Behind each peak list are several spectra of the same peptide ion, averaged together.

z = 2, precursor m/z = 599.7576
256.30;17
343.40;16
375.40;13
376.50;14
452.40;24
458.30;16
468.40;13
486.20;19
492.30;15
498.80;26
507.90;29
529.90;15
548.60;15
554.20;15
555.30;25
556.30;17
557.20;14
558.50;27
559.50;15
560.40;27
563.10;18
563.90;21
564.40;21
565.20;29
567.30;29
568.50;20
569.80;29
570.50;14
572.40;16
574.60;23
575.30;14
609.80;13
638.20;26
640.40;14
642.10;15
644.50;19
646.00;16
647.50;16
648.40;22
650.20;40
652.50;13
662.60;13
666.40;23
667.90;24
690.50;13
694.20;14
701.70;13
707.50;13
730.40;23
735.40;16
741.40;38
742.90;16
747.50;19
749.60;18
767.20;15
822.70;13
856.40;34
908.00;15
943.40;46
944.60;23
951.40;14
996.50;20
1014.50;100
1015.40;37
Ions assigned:
| m/z | ion |
|---|---|
| 452.40 | y4 |
| 567.30 | y5 +D |
| 741.40 | y7 +CA |
| 856.40 | y8 +D |
| 943.40 | y9 +S |
| 1014.50 | y10 +A |
| 507.90 | y10^2 |
| 564.40 | y11^2 +I |
| 256.30 | b3 +AIA |
| 343.40 | b4 +S |
| 458.30 | b5 +D |
| 951.40 | b10 |
| 944.60 | y9+i |
| 1015.40 | y10+i |
Match: AIASDCADGM(+15.99)TK (almost certain, 99%)
PTMs: oxidation on M10
Molecular formula: C46H79N13O20S2
Calculated monoisotopic mass: 1197.5006 Da
Intensity explained: 33%
Bonds covered: 8 of 11
From protein: Dihydrolipoyl dehydrogenase (lpdA, P0A9P0)
Position in protein: 387-398
Organism: Escherichia coli

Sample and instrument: The sample originates from Escherichia coli. Precursor fragmentation: CID. The fragment scans are low resolution (about ±0.5 m/z).